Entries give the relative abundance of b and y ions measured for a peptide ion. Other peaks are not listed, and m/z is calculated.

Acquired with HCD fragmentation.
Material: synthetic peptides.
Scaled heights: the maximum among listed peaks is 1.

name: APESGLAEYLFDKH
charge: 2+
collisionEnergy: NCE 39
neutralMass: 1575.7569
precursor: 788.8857
moz: [156.077, 169.097, 284.172, 298.140, 385.172, 399.199, 442.193, 511.751, 546.267, 555.277, 626.314, 640.320, 659.351, 753.367, 755.357, 822.414, 918.420, 951.457, 1022.494, 1135.578, 1192.600, 1279.632, 1408.674]
I: [1.00, 0.30, 0.19, 0.11, 0.03, 0.13, 0.05, 0.01, 0.13, 0.07, 0.02, 0.01, 0.06, 0.01, 0.02, 0.05, 0.01, 0.03, 0.05, 0.01, 0.02, 0.04, 0.02]
ann: ["y1", "b2", "y2", "b3", "b4", "y3", "b5", "y8^2", "y4", "b6", "b7", "y11^2", "y5", "y13^2", "b8", "y6", "b9", "y7", "y8", "y9", "y10", "y11", "y12"]

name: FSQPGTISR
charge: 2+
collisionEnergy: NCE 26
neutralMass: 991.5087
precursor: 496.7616
moz: [175.119, 235.108, 262.151, 267.156, 315.682, 363.166, 375.235, 379.711, 423.227, 476.283, 533.304, 630.357, 758.416, 845.448]
I: [0.01, 0.04, 0.04, 0.01, 0.06, 0.04, 0.03, 0.03, 0.01, 0.01, 0.05, 1.00, 0.08, 0.05]
ann: ["y1", "b2", "y2", "y5^2", "y6^2", "b3", "y3", "y7^2", "y8^2", "y4", "y5", "y6", "y7", "y8"]

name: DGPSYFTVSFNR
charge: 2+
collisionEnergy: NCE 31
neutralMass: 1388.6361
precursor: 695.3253
moz: [173.056, 175.119, 270.108, 289.162, 357.140, 436.230, 520.204, 523.262, 609.301, 622.331, 667.272, 723.378, 870.447, 1033.510, 1120.542, 1217.595, 1274.616]
I: [0.02, 0.15, 0.05, 0.03, 0.04, 0.08, 0.05, 0.33, 0.08, 0.22, 0.03, 0.64, 1.00, 0.39, 0.20, 0.02, 0.03]
ann: ["b2", "y1", "b3", "y2", "b4", "y3", "b5", "y4", "y10^2", "y5", "b6", "y6", "y7", "y8", "y9", "y10", "y11"]

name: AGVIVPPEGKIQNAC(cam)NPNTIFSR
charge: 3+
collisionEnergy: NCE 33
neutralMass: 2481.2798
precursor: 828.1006
moz: [129.066, 175.119, 228.134, 262.151, 341.218, 409.219, 417.727, 440.287, 522.303, 623.351, 737.394, 834.447, 860.433, 948.490, 973.481, 1022.007, 1108.520, 1179.557, 1293.600, 1421.659, 1534.743]
I: [0.01, 0.09, 0.52, 0.05, 0.34, 0.11, 0.02, 0.08, 0.03, 0.03, 0.02, 0.21, 0.03, 0.07, 0.14, 1.00, 0.06, 0.06, 0.05, 0.10, 0.07]
ann: ["b2", "y1", "b3", "y2", "b4", "y3", "y7^2", "b5", "y4", "y5", "y6", "y7", "y15^2", "y8", "y17^2", "y18^2", "y9", "y10", "y11", "y12", "y13"]

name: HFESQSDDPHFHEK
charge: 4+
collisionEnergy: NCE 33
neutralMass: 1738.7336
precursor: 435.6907
moz: [147.113, 251.108, 276.155, 285.135, 349.174, 397.701, 413.214, 414.177, 455.214, 501.209, 512.728, 556.244, 560.283, 629.268, 697.342, 794.394, 909.421]
I: [0.31, 0.01, 0.14, 1.00, 0.31, 0.95, 0.20, 0.35, 0.08, 0.16, 0.06, 0.16, 0.30, 0.04, 0.16, 0.15, 0.01]
ann: ["y1", "b4^2", "y2", "b2", "y5^2", "y6^2", "y3", "b3", "y7^2", "b4", "y8^2", "y9^2", "y4", "b5", "y5", "y6", "y7"]

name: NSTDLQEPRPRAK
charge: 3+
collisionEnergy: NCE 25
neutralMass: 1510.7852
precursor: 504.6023
moz: [147.113, 202.082, 303.130, 362.732, 427.254, 491.283, 547.825, 605.339, 655.862, 699.378]
I: [0.02, 0.19, 0.02, 0.10, 0.05, 0.16, 0.17, 0.65, 1.00, 0.25]
ann: ["y1", "b2", "b3", "y6^2", "y7^2", "y8^2", "y9^2", "y10^2", "y11^2", "y12^2"]

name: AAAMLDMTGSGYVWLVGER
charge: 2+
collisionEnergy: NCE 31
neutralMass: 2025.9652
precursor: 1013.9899
moz: [143.081, 175.119, 214.119, 345.159, 361.183, 458.243, 460.251, 573.336, 704.311, 759.415, 858.483, 1021.547, 1078.568, 1165.600, 1222.621, 1323.669, 1454.710, 1569.737, 1682.821]
I: [0.14, 0.30, 0.75, 0.34, 0.68, 0.10, 0.33, 0.23, 0.06, 0.51, 0.25, 0.21, 0.36, 0.35, 0.99, 1.00, 0.49, 0.80, 0.30]
ann: ["b2", "y1", "b3", "b4", "y3", "b5", "y4", "y5", "b7", "y6", "y7", "y8", "y9", "y10", "y11", "y12", "y13", "y14", "y15"]

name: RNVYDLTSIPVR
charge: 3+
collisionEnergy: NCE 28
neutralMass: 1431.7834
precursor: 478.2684
moz: [175.119, 186.124, 242.666, 267.145, 271.151, 274.187, 324.659, 336.706, 370.220, 371.240, 381.201, 431.725, 484.324, 532.293, 533.283, 571.356, 648.310, 672.404, 761.394, 785.488, 862.442, 900.515, 949.474, 1062.558, 1063.578]
I: [0.10, 0.10, 0.02, 0.01, 0.02, 0.02, 0.03, 0.02, 0.16, 1.00, 0.02, 0.10, 0.18, 0.01, 0.08, 0.69, 0.92, 0.35, 0.40, 0.03, 0.05, 0.02, 0.11, 0.01, 0.01]
ann: ["y1", "y3^2", "y4^2", "b4^2", "b2", "y2", "b5^2", "y6^2", "b3", "y3", "b6^2", "b7^2", "y4", "y9^2", "b4", "y5", "b5", "y6", "b6", "y7", "b7", "y8", "b8", "b9", "y9"]

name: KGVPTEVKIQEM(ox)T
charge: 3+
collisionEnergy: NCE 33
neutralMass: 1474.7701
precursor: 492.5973
moz: [120.066, 186.124, 242.150, 267.101, 285.192, 306.671, 356.205, 382.245, 396.144, 476.795, 483.293, 524.202, 540.824, 605.346, 612.335, 637.286, 678.863, 711.404, 765.381, 839.499, 864.450, 952.583, 993.492]
I: [0.69, 0.09, 0.18, 0.19, 1.00, 0.01, 0.01, 0.15, 0.05, 0.08, 0.20, 0.01, 0.12, 0.18, 0.47, 0.01, 0.02, 0.41, 0.05, 0.07, 0.03, 0.03, 0.01]
ann: ["y1", "b2", "b5^2", "y2", "b3", "b6^2", "b7^2", "b4", "y3", "b9^2", "b5", "y4", "b10^2", "b11^2", "b6", "y5", "b12^2", "b7", "y6", "b8", "y7", "b9", "y8"]